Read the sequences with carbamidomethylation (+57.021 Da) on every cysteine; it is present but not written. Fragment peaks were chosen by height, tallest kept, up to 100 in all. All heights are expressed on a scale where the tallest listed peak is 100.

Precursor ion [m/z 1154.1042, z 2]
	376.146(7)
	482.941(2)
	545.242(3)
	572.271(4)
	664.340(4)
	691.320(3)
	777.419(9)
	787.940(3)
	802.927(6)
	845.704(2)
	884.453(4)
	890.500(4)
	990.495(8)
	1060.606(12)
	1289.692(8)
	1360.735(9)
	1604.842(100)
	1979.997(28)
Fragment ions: 545.242 int. PFAND | 664.340 y5+ | 777.419 y6+ | 802.927 y14++ | 884.453 y15++ | 890.500 y7+ | 990.495 y17++ | 1060.606 y9+ | 1289.692 y11+ | 1360.735 y12+ | 1604.842 y14+ | 1979.997 y17+
First choice: LTIPDYPFANDGLILW(+31.99)DAIK
Certainty: 35%
Measured neutral mass: 2306.194 Da

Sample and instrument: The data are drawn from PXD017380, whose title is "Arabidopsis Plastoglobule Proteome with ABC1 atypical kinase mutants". Origin (species): Arabidopsis thaliana. The sample: strain: Col-0; time: 2.5 weeks growth; medium: soil, 16 hour photoperiod. Cleavage enzyme: trypsin. Measured on Q Exactive.